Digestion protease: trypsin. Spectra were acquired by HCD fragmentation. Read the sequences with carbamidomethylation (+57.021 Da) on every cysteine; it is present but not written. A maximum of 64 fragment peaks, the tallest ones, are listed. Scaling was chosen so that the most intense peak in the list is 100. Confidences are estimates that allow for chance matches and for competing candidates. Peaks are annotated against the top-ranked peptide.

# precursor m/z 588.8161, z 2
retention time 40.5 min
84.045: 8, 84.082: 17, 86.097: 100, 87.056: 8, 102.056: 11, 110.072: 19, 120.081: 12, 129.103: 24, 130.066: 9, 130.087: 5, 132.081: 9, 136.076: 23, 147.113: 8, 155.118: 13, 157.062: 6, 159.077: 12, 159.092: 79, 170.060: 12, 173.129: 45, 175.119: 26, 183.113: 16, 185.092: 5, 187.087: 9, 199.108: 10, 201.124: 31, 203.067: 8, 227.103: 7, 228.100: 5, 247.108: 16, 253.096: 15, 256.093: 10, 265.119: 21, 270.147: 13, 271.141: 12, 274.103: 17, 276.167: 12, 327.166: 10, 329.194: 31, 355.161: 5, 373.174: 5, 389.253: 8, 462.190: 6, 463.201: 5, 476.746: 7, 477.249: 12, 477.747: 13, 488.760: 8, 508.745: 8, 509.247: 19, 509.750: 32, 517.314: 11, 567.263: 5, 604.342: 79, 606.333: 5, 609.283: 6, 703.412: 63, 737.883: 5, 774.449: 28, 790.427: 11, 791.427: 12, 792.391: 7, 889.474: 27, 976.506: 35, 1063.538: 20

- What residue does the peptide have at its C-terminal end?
  The residue is arginine (R).

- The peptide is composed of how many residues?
  Peptide length = 11 residues.

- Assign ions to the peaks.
  175.12 (y_1), 276.17 (y_2), 389.25 (y_3), 517.31 (y_4), 604.34 (y_5), 703.41 (y_6), 774.45 (y_7), 889.47 (y_8), 976.51 (y_9), 488.76 (y_9²⁺), 1063.54 (y_10), 201.12 (b_2), 183.11 (b_2-H2O), 270.15 (b_3-H2O), 173.13 (a_2), 203.07 (internal SN[Deamidated]), 256.09 (internal SN[Deamidated]A-H2O), 274.10 (internal SN[Deamidated]A), 373.17 (internal SN[Deamidated]AV), 84.05 (imm Q-NH3), 86.10 (imm L/I)

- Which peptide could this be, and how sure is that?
  LSSN[Deamidated]AVSQITR
Est. probability: 99%

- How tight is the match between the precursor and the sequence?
  Theoretical m/z 588.8146; mass error +2.6 ppm.

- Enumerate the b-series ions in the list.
  b2.

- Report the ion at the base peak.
  Ion: imm L/I. m/z: 86.097. Corresponds to the immonium ion of leucine or isoleucine.